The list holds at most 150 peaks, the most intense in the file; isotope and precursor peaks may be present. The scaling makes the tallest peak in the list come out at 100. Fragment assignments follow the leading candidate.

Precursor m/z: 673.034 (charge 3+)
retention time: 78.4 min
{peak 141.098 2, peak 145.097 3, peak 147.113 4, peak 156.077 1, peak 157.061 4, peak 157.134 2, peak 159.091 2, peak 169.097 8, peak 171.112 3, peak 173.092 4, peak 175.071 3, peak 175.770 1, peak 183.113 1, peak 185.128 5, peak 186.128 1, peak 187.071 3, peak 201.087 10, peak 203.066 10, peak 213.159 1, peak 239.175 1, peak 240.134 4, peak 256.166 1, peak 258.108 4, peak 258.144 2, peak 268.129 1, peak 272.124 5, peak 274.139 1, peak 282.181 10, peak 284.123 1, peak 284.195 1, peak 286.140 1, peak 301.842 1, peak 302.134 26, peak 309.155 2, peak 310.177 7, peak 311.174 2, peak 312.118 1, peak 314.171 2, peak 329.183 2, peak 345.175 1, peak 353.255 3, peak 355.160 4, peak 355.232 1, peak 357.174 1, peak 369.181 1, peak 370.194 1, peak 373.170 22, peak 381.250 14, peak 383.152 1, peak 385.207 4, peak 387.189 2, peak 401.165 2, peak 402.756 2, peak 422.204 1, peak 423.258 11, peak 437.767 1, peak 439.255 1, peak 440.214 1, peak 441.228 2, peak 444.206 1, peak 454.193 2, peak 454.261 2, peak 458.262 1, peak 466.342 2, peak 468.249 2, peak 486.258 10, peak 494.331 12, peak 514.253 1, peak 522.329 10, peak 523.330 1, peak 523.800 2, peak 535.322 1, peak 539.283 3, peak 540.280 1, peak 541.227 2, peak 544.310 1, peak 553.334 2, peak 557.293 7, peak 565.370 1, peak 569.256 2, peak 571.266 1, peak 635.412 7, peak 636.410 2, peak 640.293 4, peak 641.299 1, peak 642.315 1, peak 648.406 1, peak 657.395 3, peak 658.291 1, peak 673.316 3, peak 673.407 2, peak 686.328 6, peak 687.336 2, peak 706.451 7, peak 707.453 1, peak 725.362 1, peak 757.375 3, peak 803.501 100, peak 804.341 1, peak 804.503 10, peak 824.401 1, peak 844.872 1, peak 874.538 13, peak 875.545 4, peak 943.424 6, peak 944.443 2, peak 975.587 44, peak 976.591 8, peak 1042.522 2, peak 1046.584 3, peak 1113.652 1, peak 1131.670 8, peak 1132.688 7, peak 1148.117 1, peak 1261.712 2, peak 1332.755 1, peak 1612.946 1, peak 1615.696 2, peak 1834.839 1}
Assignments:
- y1, 147.11
- y2, 310.18
- y3, 423.26
- y4, 522.33
- y5, 635.41
- y6, 706.45
- y7, 803.50
- y8, 874.54
- y8++, 437.77
- y9, 975.59
- y11, 1131.67
- b2, 203.07
- b3, 302.13
- b4, 373.17
- b5, 486.26
- b6, 557.29
- b7, 686.33
- b8, 757.38
- b10, 943.42
- y11-H2O, 1113.65
- b3-H2O, 284.12
- b4-H2O, 355.16
- b5-H2O, 468.25
- b6-H2O, 539.28
- a2, 175.07
- a3, 274.14
- a4, 345.18
- a5, 458.26
- internal TA-CO, 145.10
- internal AL-CO, 157.13
- internal AP, 169.10
- internal VA, 171.11
- internal TA, 173.09
- internal AL, 185.13
- internal EG, 187.07
- internal AE, 201.09
- internal IV, 213.16
- internal APA, 240.13
- internal ALA, 256.17
- internal AEG, 258.11
- internal GVT, 258.14
- internal AEA, 272.12
- internal PAI, 282.18
- internal VAL, 284.20
- internal DVA, 286.14
- internal LAE, 314.17
- internal GVTA, 329.18
- internal VALA, 355.23
- internal AEGV, 357.17
- internal PAIV, 381.25
- internal ALAE, 385.21
- internal EGVT, 387.19
- internal AEAE, 401.17
- internal PAIVL, 494.33
- internal PAIVLY, 657.40
- y4 isotope, 523.33
- y5 isotope, 636.41
- b7 isotope, 687.34
- y6 isotope, 707.45
- y7 isotope, 804.50
- y8 isotope, 875.55
- y9 isotope, 976.59
Proposed sequence: SDVALAEAEGVTAPAIVLYK
P(correct): 99%
Other contenders: -
Formula: C91H149N21O30 | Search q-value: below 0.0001 | Protein match: Protein disulfide-isomerase (SMACR_00384, A0A8S8ZR77) | Protein's organism: Sordaria macrospora | Peptide ends: one end was not made by the enzyme

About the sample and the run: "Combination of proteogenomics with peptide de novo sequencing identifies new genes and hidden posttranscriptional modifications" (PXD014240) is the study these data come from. Organism of origin: Sordaria macrospora. The sample: strain: R19027 (wild type); genotype: wild type; genome: PRJNA391581; material: mycelium; time: 7 days; medium: BMM liquid medium; method: trypsin digestion, pH 8. The proteins had been digested by trypsin.